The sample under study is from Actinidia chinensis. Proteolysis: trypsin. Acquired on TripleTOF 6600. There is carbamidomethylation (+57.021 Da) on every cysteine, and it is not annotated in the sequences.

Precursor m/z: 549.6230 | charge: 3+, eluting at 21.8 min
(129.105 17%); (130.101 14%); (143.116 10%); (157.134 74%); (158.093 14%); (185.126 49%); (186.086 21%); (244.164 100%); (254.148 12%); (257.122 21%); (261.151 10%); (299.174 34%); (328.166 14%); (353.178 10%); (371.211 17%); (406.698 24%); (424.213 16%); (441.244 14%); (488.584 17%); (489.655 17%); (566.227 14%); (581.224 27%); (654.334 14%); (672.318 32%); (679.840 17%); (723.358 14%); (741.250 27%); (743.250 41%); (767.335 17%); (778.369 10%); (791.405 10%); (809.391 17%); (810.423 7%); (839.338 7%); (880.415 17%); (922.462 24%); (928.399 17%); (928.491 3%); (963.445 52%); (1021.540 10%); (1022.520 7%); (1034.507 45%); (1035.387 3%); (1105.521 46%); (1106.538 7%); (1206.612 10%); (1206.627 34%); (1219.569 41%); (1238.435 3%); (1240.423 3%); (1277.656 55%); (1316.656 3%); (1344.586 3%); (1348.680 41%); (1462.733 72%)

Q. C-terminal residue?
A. Lysine, i.e. K.

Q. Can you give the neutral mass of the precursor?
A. By the relation M = (m/z − 1.00728) × 3, M is 1645.847 Da.

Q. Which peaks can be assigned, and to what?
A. y2+ = 244.164 | y6+ = 672.318 | y7+ = 809.391 | y8+ = 922.462 | y9+ = 1021.540 | y11+ = 1206.612 | y12+ = 1277.656 | y13+ = 1348.680 | y14+ = 1462.733 | b2+ = 185.126 | b3+ = 299.174 | b5+ = 441.244 | y14-NH3++ = 723.358 | b4-NH3+ = 353.178 | b5-NH3+ = 424.213 | a2+ = 157.134 | int NA-CO = 158.093 | int NA = 186.086 | int NAA = 257.122

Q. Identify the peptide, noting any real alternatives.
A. ALNAAGQVIHPSEDPK [very strong, 99%]

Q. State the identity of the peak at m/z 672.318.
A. mz=672.318; ion=y6+; description=the last 6 residues (PSEDPK), charge 1+

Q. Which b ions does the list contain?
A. b2, b3 and b5.

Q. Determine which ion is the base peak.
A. The signal at m/z 244.164 is annotated y2+: the last 2 residues (PK), charge 1+.

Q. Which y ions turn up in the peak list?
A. y2, y6, y7, y8, y9, y11, y12, y13 and y14.